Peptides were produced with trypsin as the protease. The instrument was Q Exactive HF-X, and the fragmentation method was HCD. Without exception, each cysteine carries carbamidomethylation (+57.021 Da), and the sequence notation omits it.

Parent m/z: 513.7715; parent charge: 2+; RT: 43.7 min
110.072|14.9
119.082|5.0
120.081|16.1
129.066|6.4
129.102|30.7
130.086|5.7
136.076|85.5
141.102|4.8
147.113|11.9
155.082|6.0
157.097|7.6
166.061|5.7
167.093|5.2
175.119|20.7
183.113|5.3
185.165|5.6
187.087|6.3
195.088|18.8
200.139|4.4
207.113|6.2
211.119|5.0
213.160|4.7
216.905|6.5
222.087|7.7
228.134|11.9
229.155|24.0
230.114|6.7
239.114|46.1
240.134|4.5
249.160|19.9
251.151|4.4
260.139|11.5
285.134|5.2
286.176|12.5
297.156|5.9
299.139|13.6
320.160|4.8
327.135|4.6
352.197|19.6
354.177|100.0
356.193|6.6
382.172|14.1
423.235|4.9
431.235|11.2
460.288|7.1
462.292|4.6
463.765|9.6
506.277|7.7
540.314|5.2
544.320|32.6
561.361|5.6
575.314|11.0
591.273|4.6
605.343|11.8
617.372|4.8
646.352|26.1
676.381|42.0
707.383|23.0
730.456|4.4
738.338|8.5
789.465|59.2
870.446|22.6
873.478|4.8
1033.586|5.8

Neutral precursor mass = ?
From (m/z − 1.00728) × 2 we get 1025.528 Da.

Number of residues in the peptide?
8 amino acid residues.

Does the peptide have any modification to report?
None.

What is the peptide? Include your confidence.
GVYYLQQR
Conf.: 98%

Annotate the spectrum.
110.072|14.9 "n/a"
119.082|5.0 "n/a"
120.081|16.1 "n/a"
129.066|6.4 "n/a"
129.102|30.7 "a2"
130.086|5.7 "n/a"
136.076|85.5 "immonium Y"
141.102|4.8 "n/a"
147.113|11.9 "n/a"
155.082|6.0 "n/a"
157.097|7.6 "b2"
166.061|5.7 "n/a"
167.093|5.2 "n/a"
175.119|20.7 "y1"
183.113|5.3 "n/a"
185.165|5.6 "n/a"
187.087|6.3 "n/a"
195.088|18.8 "n/a"
200.139|4.4 "n/a"
207.113|6.2 "n/a"
211.119|5.0 "n/a"
213.160|4.7 "n/a"
216.905|6.5 "n/a"
222.087|7.7 "n/a"
228.134|11.9 "n/a"
229.155|24.0 "n/a"
230.114|6.7 "n/a"
239.114|46.1 "n/a"
240.134|4.5 "n/a"
249.160|19.9 "n/a"
251.151|4.4 "n/a"
260.139|11.5 "n/a"
285.134|5.2 "n/a"
286.176|12.5 "n/a"
297.156|5.9 "n/a"
299.139|13.6 "n/a"
320.160|4.8 "b3"
327.135|4.6 "n/a"
352.197|19.6 "n/a"
354.177|100.0 "n/a"
356.193|6.6 "n/a"
382.172|14.1 "n/a"
423.235|4.9 "n/a"
431.235|11.2 "y3"
460.288|7.1 "n/a"
462.292|4.6 "n/a"
463.765|9.6 "n/a"
506.277|7.7 "n/a"
540.314|5.2 "n/a"
544.320|32.6 "y4"
561.361|5.6 "n/a"
575.314|11.0 "n/a"
591.273|4.6 "n/a"
605.343|11.8 "n/a"
617.372|4.8 "n/a"
646.352|26.1 "n/a"
676.381|42.0 "n/a"
707.383|23.0 "y5"
730.456|4.4 "n/a"
738.338|8.5 "n/a"
789.465|59.2 "n/a"
870.446|22.6 "y6"
873.478|4.8 "n/a"
1033.586|5.8 "n/a"
Likely co-fragmented peptide: THLAVLMSR/2 at m/z 514.29, with b2 239.114, b3 352.197, b4 423.235, y4 506.277, y5 605.343, y6 676.381, y7 789.465